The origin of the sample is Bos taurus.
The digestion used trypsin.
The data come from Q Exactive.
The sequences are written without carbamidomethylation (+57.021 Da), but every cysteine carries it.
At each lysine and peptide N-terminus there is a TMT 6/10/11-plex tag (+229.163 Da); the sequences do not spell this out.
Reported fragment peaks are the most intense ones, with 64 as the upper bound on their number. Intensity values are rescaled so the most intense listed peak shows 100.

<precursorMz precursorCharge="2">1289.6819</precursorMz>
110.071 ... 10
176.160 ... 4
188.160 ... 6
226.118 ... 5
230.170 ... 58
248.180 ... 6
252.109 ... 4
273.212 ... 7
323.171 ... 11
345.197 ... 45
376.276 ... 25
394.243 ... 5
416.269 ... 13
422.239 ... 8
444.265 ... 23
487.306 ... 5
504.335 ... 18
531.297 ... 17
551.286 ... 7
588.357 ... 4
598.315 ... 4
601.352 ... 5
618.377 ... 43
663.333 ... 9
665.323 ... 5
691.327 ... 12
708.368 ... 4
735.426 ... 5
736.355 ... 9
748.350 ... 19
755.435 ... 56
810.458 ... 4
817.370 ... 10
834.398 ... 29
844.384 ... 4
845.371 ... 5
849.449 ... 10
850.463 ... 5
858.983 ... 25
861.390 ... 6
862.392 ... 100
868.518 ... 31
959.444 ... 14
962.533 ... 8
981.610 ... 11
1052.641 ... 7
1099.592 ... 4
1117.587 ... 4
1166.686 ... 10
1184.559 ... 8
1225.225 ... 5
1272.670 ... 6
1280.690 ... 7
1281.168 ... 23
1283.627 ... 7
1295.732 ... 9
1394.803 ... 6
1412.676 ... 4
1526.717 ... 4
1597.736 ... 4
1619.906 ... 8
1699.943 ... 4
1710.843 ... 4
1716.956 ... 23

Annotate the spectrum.
110.071 -> imm(H), 226.118 -> internal PQ, 230.170 -> cleaved tag, 252.109 -> internal HN, 323.171 -> internal PPQ, 345.197 -> b1, 376.276 -> y1, 416.269 -> a2, 422.239 -> internal PPQV, 444.265 -> b2, 487.306 -> y2-NH3, 504.335 -> y2, 531.297 -> b3, 551.286 -> internal PPQVE, 601.352 -> y3-NH3, 618.377 -> y3, 663.333 -> a4, 665.323 -> internal PPQVEN, 691.327 -> b4, 748.350 -> b5, 755.435 -> y4, 810.458 -> y12++, 834.398 -> a6, 844.384 -> b6-H2O, 845.371 -> b6-NH3, 850.463 -> y13-NH3++, 858.983 -> y13++, 862.392 -> b6, 868.518 -> y5, 959.444 -> b7, 981.610 -> y6, 1052.641 -> y7, 1117.587 -> y18++, 1166.686 -> y8, 1184.559 -> b9, 1281.168 -> p-NH3++, 1283.627 -> b10, 1295.732 -> y9, 1394.803 -> y10, 1412.676 -> b11, 1526.717 -> b12, 1597.736 -> b13, 1619.906 -> y12, 1699.943 -> y13-NH3, 1710.843 -> b14, 1716.956 -> y13

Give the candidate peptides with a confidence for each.
#1 DVSCGNPPQVENAIIHNQK [99%]

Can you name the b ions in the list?
b1, b2, b3, b4, b5, b6, b7, b9, b10, b11, b12, b13 and b14.